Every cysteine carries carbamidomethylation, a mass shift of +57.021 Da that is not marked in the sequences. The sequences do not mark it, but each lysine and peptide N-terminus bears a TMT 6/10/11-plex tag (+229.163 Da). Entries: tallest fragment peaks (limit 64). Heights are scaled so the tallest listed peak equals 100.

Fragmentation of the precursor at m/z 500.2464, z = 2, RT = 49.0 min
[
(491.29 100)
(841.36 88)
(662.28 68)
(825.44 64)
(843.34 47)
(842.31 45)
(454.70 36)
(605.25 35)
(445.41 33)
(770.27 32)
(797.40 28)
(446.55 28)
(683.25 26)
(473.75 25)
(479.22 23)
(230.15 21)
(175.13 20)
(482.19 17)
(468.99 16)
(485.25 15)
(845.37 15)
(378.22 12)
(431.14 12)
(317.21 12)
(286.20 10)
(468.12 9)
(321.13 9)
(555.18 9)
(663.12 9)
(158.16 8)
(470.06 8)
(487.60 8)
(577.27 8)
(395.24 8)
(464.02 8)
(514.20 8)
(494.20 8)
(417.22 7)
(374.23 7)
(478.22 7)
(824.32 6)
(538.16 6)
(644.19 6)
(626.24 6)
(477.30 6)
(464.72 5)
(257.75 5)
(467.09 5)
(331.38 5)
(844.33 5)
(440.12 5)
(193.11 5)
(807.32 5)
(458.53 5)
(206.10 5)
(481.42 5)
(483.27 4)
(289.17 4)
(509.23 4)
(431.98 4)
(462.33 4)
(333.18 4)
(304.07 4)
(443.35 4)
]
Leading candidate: SGACGYR - 99%
Molecular formula: C38[13C]4H67N12[15N]O13S
Monoisotopic mass: 998.4807 Da
Mass error: -2.4 ppm
Explained intensity: 45%
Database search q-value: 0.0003
Specificity: one end was not made by the enzyme
Residues whose order the peaks leave open: none
Marked peaks: y(1) +R = 175.13 | y(3) +GY = 395.24 | y(4) +C = 555.18 | y(5) +A = 626.24 | y(6) +G = 683.25 | b(1) +S = 317.21 | b(2) +G = 374.23 | b(3) +A = 445.41 | b(4) +C = 605.25 | b(5) +G = 662.28 | b(6) +Y = 825.44 | y(1)-NH3 = 158.16 | y(2)-NH3 = 321.13 | y(3)-NH3 = 378.22 | y(4)-NH3 = 538.16 | b(6)-H2O = 807.32 | a(1) = 289.17 | a(3) = 417.22 | a(4) = 577.27 | a(6) = 797.40 | precursor-H2O(2+) = 491.29 | b(5) iso1 = 663.12

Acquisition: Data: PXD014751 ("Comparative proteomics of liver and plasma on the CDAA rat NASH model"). In terms of species, the sample is from Rattus norvegicus. Recorded for this sample: strain: Han Wistar (RjHan:WI); time: 12 weeks on diet; diet: CDAA and CSAA animals mixed in one TMT plex. Proteins were subjected to digestion with trypsin. MS instrument: Orbitrap Fusion Lumos | fragmentation: CID. Expect fragment mass errors of up to 0.5 m/z.